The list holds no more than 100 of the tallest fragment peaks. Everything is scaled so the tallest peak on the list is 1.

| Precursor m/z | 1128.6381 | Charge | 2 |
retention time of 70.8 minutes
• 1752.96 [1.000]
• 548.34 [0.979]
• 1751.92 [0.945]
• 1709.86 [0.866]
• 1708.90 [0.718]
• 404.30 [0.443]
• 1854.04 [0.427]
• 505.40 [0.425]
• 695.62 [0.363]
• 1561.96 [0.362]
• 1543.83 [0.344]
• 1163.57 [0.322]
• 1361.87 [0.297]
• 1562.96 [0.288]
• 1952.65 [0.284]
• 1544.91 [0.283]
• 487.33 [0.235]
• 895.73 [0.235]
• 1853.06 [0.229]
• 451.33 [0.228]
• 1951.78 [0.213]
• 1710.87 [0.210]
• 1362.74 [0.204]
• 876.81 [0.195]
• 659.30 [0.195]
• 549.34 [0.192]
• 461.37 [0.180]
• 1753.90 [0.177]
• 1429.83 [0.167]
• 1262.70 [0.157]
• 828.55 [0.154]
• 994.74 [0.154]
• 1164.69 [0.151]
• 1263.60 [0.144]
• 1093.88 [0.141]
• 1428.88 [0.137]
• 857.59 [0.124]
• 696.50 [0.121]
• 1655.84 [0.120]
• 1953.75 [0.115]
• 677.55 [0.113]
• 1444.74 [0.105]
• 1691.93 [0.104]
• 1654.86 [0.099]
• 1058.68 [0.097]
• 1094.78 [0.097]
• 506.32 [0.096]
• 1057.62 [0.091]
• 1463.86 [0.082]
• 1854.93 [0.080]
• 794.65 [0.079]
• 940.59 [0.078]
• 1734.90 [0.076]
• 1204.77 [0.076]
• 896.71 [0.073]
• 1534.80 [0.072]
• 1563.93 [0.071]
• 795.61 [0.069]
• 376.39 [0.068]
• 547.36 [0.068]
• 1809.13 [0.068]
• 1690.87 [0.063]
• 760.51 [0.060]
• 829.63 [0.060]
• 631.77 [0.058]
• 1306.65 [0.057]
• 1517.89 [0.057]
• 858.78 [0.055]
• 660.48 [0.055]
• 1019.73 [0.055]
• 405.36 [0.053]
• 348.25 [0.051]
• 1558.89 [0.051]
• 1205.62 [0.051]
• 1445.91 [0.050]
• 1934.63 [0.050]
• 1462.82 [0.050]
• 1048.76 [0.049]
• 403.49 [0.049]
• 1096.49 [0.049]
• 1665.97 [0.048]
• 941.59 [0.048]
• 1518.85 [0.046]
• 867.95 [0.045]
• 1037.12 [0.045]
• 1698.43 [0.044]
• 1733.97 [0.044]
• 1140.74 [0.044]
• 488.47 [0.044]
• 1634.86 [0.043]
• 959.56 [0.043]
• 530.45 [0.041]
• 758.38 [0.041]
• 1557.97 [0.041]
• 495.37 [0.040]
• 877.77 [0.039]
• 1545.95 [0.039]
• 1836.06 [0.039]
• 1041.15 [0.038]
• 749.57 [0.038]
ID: [+304.2054]-VTPPEGYDVVTVFPK[+304.2054]
Confidence in the match: 0.99
Runners-up: none
Modified residues: an iTRAQ 8-plex tag on the N-terminus and an iTRAQ 8-plex tag on K15
Bonds covered: 13 of 14
Protein match: PDZ and LIM domain protein 1 (Pdlim1, P52944)
Location: 313-327
Neutral mass: 2255.262 Da
Annotated peaks: a1 376.39 | b1 404.30 | b1+i 405.36 | y1 451.33 | b2-H2O 487.33 | b2-H2O+i 488.47 | b2 505.40 | b2+i 506.32 | y2-H2O 530.45 | y7^2 547.36 | y2 548.34 | y2+i 549.34 | y3-H2O or y9-H2O^2 677.55 | y3 695.62 | y3+i 696.50 | y4 794.65 | b5 828.55 | b5+i 829.63 | a6 857.59 | y13^2 876.81 | y5 895.73 | y5+i 896.71 | y6 994.74 | b7 1048.76 | y7 1093.88 | y7+i 1094.78 | b8 1163.57 | b8+i 1164.69 | b9 1262.70 | b9+i 1263.60 | b10 1361.87 | b10+i 1362.74 | y10 1428.88 | b11-H2O 1444.74 | b11-H2O+i 1445.91 | b11 1462.82 | b12-H2O 1543.83 | b12-H2O+i 1544.91 | y11 1557.97 | b12 1561.96 | b12+i 1562.96 | y12 1654.86 | y12+i 1655.84 | b13-H2O 1690.87 | b13 1708.90 | b13+i 1709.86 | y13-H2O 1733.97 | y13-NH3 1734.90 | y13 1751.92 | y13+i 1752.96 | y14-NH3 1836.06 | y14 1853.06

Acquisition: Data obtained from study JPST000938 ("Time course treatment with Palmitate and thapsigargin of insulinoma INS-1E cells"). The sample was obtained from Rattus rattus. The sample: material: INS-1E insulinoma cells; strain: INS-1E. The protease used was trypsin. Mass spectrometer: LTQ Orbitrap Velos. Fragmentation method: CID. Fragment m/z values are accurate only to about 0.5.